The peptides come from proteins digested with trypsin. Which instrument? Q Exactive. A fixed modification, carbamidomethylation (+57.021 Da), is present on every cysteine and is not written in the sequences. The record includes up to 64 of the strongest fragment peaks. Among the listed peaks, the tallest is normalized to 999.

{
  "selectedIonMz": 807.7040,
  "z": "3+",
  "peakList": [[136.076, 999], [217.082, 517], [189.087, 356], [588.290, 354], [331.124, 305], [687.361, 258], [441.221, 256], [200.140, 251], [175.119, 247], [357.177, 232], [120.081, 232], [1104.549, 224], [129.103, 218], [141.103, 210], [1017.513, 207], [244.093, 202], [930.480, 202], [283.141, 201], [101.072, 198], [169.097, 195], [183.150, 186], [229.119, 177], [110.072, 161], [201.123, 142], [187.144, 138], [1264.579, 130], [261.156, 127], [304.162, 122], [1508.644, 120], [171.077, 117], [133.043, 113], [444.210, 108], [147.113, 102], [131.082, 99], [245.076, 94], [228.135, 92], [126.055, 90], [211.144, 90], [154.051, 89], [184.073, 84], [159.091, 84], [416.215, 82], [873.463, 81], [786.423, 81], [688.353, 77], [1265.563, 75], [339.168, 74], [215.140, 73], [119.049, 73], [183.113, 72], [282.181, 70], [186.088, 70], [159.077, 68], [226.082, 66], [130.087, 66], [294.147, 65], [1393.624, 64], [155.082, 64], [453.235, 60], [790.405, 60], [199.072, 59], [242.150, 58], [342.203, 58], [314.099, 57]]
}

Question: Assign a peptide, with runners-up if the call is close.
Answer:
  SENLQDLIDECSSGSVVFHER	confident

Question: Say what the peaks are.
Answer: 175.119 = y1 +R | 304.162 = y2 +E | 441.221 = y3 +H | 588.290 = y4 +F | 687.361 = y5 +V | 786.423 = y6 +V | 873.463 = y7 +S | 930.480 = y8 +G | 1017.513 = y9 +S | 1104.549 = y10 +S | 1264.579 = y11 +C | 1393.624 = y12 +E | 1508.644 = y13 +D | 217.082 = b2 +SE | 331.124 = b3 +N | 444.210 = b4 +L | 199.072 = b2-H2O | 314.099 = b3-NH3 | 189.087 = a2 | 416.215 = a4 | 200.140 = internal NL-CO | 201.123 = internal DL-CO | 226.082 = internal EN-H2O | 228.135 = internal NL | 229.119 = internal DL | 242.150 = internal LQ | 244.093 = internal EN | 245.076 = internal DE | 339.168 = internal ENL-H2O | 342.203 = internal DLI | 357.177 = internal ENL | 101.072 = imm. Q | 110.072 = imm. H | 120.081 = imm. F | 133.043 = imm. C(cam)

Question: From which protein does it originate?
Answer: calcium/calmodulin-dependent protein kinase (camk-1, V5IQT6), residues 222 to 242.

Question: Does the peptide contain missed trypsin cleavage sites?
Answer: Missed sites: 0.

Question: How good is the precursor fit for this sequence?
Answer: Since the calculated m/z is 807.7044, the error works out to -0.5 ppm.

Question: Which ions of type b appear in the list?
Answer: b2, b3 and b4.